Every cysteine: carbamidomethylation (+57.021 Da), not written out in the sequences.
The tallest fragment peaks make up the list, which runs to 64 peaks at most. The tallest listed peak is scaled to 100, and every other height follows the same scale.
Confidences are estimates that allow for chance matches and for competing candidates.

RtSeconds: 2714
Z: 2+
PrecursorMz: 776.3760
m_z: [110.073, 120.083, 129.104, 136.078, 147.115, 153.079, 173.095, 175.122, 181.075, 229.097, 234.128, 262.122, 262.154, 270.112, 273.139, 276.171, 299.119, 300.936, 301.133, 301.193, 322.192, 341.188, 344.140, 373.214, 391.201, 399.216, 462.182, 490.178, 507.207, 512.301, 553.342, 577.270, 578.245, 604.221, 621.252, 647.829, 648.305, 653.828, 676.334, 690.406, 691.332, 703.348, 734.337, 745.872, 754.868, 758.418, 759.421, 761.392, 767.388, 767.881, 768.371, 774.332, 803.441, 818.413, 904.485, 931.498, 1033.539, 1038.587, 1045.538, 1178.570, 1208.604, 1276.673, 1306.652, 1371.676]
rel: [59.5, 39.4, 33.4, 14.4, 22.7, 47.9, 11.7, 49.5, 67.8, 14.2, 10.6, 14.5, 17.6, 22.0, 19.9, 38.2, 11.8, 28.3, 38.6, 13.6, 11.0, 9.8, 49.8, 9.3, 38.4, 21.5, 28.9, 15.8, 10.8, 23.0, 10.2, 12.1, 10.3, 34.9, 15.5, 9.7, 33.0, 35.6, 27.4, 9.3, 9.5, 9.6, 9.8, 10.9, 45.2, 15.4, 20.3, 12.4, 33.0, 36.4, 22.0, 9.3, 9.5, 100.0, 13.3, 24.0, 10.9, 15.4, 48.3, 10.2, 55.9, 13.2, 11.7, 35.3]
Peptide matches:
1) (carb)-HYYNIGIAADTDR | probable
Chemical formula: C67H98N20O23; Monoisotopic mass: 1550.7114 Da; Error: +16.8 ppm; Intensity explained: 46%; Bond coverage: 10 of 12; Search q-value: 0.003; Precursor neutral mass: 1550.737 Da
Matched peaks:
ion	m/z
Imm-H	110.073
Imm-Y	136.078
a(1)	153.079
y(1)	175.122
b(1)	181.075
b(2)	344.140
y(3)	391.201
b(3)	507.207
y(5)	577.270
b(4)-NH3	604.221
b(4)	621.252
y(6)	648.305
b(5)	734.337
y(7)	761.392
b(6)-NH3	774.332
y(8)	818.413
y(9)	931.498
y(10)	1045.538
y(11)	1208.604
y(12)	1371.676

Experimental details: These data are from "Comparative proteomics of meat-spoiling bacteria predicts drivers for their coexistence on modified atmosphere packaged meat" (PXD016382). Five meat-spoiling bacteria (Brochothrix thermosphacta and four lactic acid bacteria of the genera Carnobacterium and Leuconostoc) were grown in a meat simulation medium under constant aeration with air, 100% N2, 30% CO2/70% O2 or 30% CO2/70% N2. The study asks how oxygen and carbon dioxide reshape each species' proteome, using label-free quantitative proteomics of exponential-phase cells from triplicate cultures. Sample conditions: material: bacterial cells; medium: meat simulation medium; time: exponential growth phase. Protease for the digest: trypsin. Which instrument and fragmentation? Q Exactive HF-X and HCD.